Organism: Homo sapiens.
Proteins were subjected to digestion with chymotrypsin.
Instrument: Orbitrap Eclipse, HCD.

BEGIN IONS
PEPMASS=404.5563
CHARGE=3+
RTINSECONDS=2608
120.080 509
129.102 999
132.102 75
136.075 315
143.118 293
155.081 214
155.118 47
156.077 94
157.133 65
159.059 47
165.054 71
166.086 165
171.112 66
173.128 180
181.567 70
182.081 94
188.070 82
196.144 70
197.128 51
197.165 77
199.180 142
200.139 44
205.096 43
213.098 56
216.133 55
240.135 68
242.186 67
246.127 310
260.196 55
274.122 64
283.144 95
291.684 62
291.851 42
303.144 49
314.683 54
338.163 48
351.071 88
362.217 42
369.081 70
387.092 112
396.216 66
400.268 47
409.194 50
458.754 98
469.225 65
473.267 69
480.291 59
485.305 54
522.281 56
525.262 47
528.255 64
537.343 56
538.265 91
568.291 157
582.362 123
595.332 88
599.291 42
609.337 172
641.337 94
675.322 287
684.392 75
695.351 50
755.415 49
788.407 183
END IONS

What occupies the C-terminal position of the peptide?
F, that is, phenylalanine.

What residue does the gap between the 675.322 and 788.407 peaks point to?
The step is 113.085; leucine or isoleucine (L/I) has residue mass 113.084 and matches it.

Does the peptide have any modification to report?
Yes, cyclisation to pyroglutamate on the N-terminus.

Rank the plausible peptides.
[Gln->pyro-Glu]-QAIKIHRDTF (99%)

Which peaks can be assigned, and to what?
120.080 [imm(F)] | 675.322 [y5] | 155.081 [a2] | 788.407 [y6] | 166.086 [y1] | 458.754 [y7 2+] | 538.265 [y4] | 473.267 [b8 2+] | 537.343 [b5] | 522.281 [internal IHRD] | 409.194 [internal HRD] | 338.163 [y5 2+]

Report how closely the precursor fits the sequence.
That is an error of +1.0 ppm, since the calculated m/z is 404.5559.